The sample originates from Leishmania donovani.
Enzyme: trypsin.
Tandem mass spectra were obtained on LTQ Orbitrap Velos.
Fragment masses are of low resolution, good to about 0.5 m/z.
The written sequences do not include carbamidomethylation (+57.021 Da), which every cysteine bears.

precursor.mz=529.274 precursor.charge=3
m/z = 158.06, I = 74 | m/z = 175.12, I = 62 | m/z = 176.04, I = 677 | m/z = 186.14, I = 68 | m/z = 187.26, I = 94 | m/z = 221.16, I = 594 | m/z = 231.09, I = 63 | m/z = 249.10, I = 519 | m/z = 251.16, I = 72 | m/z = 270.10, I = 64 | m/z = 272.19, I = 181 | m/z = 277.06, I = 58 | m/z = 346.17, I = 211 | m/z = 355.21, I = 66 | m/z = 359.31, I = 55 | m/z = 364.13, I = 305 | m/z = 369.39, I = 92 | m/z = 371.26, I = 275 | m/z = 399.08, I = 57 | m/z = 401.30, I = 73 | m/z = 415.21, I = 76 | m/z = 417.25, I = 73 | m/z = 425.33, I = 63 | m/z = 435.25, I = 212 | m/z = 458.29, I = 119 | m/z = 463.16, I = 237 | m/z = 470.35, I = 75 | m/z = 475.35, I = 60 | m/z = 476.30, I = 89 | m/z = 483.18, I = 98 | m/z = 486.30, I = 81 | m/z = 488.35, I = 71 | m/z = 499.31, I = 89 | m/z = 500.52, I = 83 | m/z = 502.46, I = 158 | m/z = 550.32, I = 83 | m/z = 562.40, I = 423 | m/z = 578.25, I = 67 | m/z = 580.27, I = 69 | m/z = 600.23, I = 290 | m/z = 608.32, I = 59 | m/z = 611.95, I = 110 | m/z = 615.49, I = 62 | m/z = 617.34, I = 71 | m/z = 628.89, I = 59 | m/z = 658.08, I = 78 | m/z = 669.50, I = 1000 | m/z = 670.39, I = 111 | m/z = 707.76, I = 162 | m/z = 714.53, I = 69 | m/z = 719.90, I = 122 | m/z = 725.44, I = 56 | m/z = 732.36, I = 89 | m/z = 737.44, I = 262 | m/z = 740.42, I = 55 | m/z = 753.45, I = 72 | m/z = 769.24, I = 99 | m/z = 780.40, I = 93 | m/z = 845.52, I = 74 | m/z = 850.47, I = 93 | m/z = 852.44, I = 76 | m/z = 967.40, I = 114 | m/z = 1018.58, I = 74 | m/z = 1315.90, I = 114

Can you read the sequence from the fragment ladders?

The precursor sits at m/z 529.274 with charge 3+, so the neutral mass is 1584.800 Da.

The y ions, taken from the C-terminus, build up from water plus a proton (19.018):
y1 175.12: +156.10 = R
y2 272.19: +97.07 = P
y3 371.26: +99.07 = V
y4 486.30: +115.04 = D
y5 600.23: +113.93 = N
y6 737.44: +137.21 = H
y7 850.47: +113.03 = L/I
Delta (MH+ - last y): 735.34 = an unresolved gap

b series, read from the N-terminus, starting from a proton (1.007):
b2 249.10: +248.09 = a gap (could be F + T, or M(+15.99) + T, in either order)
b3 364.13: +115.03 = D
b4 463.16: +99.03 = V
b5 550.32: +87.16 = S

From b 550.32, y 850.47 and the neutral mass: 186.02 = a gap (could be W, or A + D, or E + G, or S + V, in either order)

Partial sequence: {248.09}DVS{186.02}LHNDVPR. Each L may be isoleucine.

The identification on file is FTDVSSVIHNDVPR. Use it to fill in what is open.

Gap 248.09 -> FT (248.116)
Gap 186.02 -> SV (186.100)
Peptide mass: 1584.790 Da (calculated).

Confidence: 0.99
What each peak is: [(158.06, "y1-17"), (175.12, "y1"), (186.14, "y3(2+)"), (221.16, "a2"), (231.09, "b2-18"), (249.10, "b2"), (272.19, "y2"), (346.17, "b3-18"), (364.13, "b3"), (371.26, "y3"), (425.33, "b8(2+)"), (435.25, "a4"), (463.16, "b4"), (475.35, "y8(2+)"), (486.30, "y4"), (550.32, "b5"), (562.40, "y10(2+)"), (600.23, "y5"), (608.32, "b11(2+)"), (611.95, "y11(2+)"), (658.08, "b12(2+)"), (669.50, "y12(2+)"), (719.90, "y13(2+)"), (737.44, "y6"), (850.47, "y7"), (1018.58, "y9-18")]